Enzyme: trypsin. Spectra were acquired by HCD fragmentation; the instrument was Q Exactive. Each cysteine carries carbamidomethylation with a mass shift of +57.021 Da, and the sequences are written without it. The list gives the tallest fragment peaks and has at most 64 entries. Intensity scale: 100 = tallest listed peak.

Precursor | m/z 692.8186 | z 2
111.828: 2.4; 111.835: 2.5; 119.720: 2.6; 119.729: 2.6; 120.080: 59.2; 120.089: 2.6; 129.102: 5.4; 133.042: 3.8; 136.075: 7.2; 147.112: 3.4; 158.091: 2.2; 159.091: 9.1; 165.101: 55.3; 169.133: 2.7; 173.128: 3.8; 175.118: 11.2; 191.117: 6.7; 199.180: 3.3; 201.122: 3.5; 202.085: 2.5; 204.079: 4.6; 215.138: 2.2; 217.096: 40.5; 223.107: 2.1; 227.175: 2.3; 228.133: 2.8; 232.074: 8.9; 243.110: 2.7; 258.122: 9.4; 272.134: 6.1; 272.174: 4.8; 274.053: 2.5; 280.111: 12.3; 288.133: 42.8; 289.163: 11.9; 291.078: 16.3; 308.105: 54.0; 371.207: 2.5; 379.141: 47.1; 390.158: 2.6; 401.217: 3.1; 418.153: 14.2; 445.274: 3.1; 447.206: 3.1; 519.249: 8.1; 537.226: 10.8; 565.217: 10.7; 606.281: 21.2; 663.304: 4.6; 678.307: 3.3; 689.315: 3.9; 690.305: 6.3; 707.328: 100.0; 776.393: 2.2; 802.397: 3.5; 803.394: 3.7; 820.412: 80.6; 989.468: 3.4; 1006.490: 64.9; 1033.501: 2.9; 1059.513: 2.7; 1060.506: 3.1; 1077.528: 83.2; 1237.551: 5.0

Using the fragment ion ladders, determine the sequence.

A precursor at m/z 692.8186 with charge 2+ means a neutral mass of 1383.623 Da.

y series, C-terminal residue first, counted from water plus a proton (19.018):
y1 175.118: +156.100 = R
y2 289.163: +114.045 = N
y4 519.249: +230.086 = a gap that fits E + T (order open)
y5 606.281: +87.032 = S
y6 707.328: +101.047 = T
y7 820.412: +113.084 = L/I
y8 1006.490: +186.078 = W
y9 1077.528: +71.038 = A
y10 1237.551: +160.023 = C(+57.02)
Step from the last y ion to MH+: 147.08 = F

Reading from the N-terminal end, the b series starts at a proton (1.007):
b2 308.105: +307.098 = a gap that fits C(+57.02) + F (order open)
b3 379.141: +71.036 = A
b4 565.217: +186.076 = W
b5 678.307: +113.090 = L/I

These steps get as far as FCAWLTS<230.086>NR, leaving the gaps open. L = Leu or Ile.

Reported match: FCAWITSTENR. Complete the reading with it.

TE weighs 230.090, for the gap of 230.086.
The whole peptide comes to 1383.624 Da, against 1383.623 measured.

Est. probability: 0.99
Fragment annotation:
- Imm-F, 120.080
- Imm-C(cam), 133.042
- y1-NH3, 158.091
- Imm-W, 159.091
- y1, 175.118
- int. CA-CO, 204.079
- int. IT, 215.138
- int. CA, 232.074
- int. AW, 258.122
- y2-NH3, 272.134
- a2, 280.111
- y2, 289.163
- b2, 308.105
- int. AWI, 371.207
- b3, 379.141
- int. WIT, 401.217
- int. CAW, 418.153
- y4, 519.249
- a4, 537.226
- b4, 565.217
- y5, 606.281
- b5, 678.307
- y6-H2O, 689.315
- y6-NH3, 690.305
- y6, 707.328
- y7-H2O, 802.397
- y7, 820.412
- y8-NH3, 989.468
- y8, 1006.490
- y9-H2O, 1059.513
- y9-NH3, 1060.506
- y9, 1077.528
- y10, 1237.551